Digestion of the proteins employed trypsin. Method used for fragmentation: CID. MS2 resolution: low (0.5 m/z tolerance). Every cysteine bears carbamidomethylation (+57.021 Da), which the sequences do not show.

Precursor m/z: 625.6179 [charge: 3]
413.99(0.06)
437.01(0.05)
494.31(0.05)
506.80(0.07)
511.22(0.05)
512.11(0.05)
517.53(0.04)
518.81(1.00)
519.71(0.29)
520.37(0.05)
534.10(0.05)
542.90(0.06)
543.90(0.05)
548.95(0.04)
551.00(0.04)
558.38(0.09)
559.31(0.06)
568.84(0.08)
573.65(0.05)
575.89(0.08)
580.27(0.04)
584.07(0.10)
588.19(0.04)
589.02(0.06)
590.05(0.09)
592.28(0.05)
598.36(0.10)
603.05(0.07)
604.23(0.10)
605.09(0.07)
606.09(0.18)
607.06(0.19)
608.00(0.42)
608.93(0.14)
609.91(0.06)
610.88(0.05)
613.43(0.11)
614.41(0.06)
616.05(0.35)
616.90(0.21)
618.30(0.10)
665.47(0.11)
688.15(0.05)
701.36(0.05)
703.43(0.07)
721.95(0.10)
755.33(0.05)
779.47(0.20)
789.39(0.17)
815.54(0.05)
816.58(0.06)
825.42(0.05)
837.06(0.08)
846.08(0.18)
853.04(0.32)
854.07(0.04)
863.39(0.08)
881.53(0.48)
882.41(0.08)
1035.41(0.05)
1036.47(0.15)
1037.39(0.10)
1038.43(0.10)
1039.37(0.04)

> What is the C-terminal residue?
That is arginine (R).

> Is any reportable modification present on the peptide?
No modification to report.

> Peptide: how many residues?
The peptide has 16 residues.

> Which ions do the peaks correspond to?
755.33 = y6 | 506.80 = y8++ | 608.00 = y10++ | 665.47 = y11++ | 721.95 = y12++ | 779.47 = y13++ | 853.04 = y14++ | 881.53 = y15++ | 863.39 = b8 | 618.30 = b11++

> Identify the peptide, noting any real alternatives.
IGFDLDSDEKDTSYNR [firm]

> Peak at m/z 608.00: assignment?
m/z 608.00 = y10++; the last 10 residues (SDEKDTSYNR), charge 2+.